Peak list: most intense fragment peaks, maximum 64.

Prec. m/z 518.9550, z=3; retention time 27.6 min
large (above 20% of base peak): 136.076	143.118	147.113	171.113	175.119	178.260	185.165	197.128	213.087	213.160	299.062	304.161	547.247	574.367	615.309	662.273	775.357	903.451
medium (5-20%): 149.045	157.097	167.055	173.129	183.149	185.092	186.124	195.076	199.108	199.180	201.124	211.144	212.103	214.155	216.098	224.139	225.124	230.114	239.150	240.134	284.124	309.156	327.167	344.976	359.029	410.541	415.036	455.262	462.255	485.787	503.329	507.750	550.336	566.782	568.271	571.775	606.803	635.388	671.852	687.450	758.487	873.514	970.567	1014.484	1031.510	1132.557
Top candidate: VLLPTQKIDNEER, 0.99
Modifications: none
Theoretical neutral mass: 1553.8413 Da
Intensity explained: 42%
Bonds covered: 10 of 12
From protein: Protein LTV1 homolog (LTV1, Q96GA3)
Protein positions: 39-51
Species: Homo sapiens
Measured neutral mass: 1553.843 Da
Stretches of unproven order: V1-L2, N10-E11
What each peak is: 175.119 y1, 185.165 a2, 213.160 b2, 304.161 y2, 309.156 internal PTQ-18, 327.167 internal PTQ, 410.541 y10^3, 455.262 internal PTQK, 507.750 y8-17^2, 547.247 y4, 566.782 y9^2, 615.309 y10^2, 662.273 y5, 671.852 y11^2, 775.357 y6, 903.451 y7, 1014.484 y8-17, 1031.510 y8, 1132.557 y9

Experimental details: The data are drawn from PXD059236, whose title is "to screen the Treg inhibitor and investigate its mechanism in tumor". This one is from Homo sapiens. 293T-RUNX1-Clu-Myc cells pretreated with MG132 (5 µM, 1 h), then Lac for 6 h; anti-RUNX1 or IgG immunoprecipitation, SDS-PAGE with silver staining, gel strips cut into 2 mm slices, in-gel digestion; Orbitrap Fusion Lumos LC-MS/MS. Conditions of this sample: strain: HEK293T expressing RUNX1-Clu-Myc; genotype: overexpression of RUNX1-Clu-Myc; treatment: MG132 then Lanatoside C; dose: MG132 5 µM; time: MG132 1 h, then Lanatoside C 6 h. Peptides were generated by digestion with trypsin. MS/MS on Orbitrap Fusion Lumos, fragmentation by HCD.